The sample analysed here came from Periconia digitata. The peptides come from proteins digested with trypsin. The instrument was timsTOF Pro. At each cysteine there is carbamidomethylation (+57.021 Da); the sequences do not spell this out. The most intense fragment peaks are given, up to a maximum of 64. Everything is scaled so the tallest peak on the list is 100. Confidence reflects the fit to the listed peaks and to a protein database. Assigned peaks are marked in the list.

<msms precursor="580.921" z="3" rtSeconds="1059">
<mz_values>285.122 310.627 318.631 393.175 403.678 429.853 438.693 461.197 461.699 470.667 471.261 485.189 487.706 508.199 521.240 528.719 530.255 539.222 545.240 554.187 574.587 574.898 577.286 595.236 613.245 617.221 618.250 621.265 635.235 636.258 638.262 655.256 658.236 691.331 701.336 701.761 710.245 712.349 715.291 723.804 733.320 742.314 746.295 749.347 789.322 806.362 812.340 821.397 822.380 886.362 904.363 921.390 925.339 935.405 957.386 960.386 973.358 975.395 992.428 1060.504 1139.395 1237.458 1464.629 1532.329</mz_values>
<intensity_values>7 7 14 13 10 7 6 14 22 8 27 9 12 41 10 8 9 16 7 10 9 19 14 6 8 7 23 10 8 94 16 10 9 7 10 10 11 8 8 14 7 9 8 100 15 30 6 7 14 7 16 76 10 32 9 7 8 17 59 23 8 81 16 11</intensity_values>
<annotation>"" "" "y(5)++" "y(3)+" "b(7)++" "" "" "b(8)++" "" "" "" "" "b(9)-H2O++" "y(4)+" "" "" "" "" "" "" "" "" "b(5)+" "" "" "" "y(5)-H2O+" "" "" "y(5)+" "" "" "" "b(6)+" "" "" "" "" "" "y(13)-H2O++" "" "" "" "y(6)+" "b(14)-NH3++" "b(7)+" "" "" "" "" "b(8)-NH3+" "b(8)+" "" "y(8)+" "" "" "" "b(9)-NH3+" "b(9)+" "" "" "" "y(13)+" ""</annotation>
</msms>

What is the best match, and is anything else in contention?
YLKGDNDDALQDMDK
Posterior probability: 99%

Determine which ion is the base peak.
That's y(6)+ at m/z 749.347, in other words the last 6 residues (LQDMDK), charge 1+.

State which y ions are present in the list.
y3, y4, y5, y6, y8 and y13.

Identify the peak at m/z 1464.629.
Assignment for m/z 1464.629: y(13)+, i.e. the last 13 residues (KGDNDDALQDMDK), charge 1+.

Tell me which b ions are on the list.
b5, b6, b7, b8 and b9.